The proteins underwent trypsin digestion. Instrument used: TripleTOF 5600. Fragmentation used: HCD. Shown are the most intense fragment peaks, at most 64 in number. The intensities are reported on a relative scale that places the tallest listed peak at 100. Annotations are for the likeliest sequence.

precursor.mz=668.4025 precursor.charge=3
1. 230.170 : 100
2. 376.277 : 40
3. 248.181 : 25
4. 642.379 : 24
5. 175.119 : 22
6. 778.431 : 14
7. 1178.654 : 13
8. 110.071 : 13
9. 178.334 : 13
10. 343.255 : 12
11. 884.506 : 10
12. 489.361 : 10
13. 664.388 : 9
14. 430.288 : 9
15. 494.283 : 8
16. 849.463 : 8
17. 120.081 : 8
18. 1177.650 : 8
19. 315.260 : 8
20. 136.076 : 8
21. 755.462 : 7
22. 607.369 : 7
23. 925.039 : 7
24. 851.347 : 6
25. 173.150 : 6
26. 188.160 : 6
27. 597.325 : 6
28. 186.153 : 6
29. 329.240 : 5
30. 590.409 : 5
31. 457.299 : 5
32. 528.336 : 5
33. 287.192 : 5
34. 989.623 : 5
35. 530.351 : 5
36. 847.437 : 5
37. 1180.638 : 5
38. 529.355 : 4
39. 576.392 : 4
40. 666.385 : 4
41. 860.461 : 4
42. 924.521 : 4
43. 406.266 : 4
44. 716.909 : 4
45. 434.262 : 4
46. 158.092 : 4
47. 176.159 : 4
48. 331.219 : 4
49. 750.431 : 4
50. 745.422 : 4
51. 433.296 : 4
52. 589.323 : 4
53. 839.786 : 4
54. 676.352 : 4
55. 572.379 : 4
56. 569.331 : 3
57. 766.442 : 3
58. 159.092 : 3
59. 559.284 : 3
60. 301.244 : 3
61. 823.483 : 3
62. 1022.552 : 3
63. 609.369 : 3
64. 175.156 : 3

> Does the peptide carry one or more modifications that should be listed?
Yes - a TMT 6/10/11-plex tag on the N-terminus and a TMT 6/10/11-plex tag on K7.

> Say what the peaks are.
158.092 y1-NH3
175.119 y1
230.170 intact tag
315.260 a1
343.255 b1
430.288 b2
529.355 b3
572.379 y8^2
609.369 b7^2
666.385 b8^2
716.909 b9^2
745.422 b5
766.442 b10^2
860.461 b6

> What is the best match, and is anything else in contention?
(tmt)-LSVTDDK(tmt)NTVLALR
Reliability: 99%
Not ruled out: -